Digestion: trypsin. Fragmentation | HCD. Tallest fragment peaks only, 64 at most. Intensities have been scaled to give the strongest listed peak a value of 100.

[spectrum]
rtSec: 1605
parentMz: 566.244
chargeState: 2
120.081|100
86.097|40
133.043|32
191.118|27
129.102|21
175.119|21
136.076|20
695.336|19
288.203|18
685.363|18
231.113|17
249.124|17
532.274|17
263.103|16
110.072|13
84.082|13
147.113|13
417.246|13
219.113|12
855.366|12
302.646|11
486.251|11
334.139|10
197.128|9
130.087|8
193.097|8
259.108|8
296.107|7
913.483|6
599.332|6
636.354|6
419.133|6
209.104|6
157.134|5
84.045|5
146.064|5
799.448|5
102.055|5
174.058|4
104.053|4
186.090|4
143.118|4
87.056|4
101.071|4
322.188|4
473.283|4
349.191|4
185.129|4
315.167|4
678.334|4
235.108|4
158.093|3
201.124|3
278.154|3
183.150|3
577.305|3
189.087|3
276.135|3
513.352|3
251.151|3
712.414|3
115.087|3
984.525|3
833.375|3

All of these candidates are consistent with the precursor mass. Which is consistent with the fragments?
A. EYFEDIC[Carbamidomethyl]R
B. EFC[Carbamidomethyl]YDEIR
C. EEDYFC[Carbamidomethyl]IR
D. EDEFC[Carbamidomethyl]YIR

B
Compare the matched b and y ions: 1 for A, 6 for B, 2 for C and 2 for D.

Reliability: 99%
Ions assigned: y1+ 175.119, y2+ 288.203, y3+ 417.246, y4+ 532.274, y5+ 695.336, y6+ 855.366, y1-NH3+ 158.093, b2-H2O+ 259.108, a1+ 102.055, a2+ 249.124, imm E-H2O 84.045, imm L/I 86.097, imm F 120.081, imm C(cam) 133.043, imm Y 136.076
Apparently also in the isolation window: FANSLLHAMK [z=2] - y1+ 147.113, b2+ 219.113, y2+ 278.154, y3+ 349.191, y4+ 486.251, y5+ 599.332, y6+ 712.414, y7+ 799.448, y9+ 984.525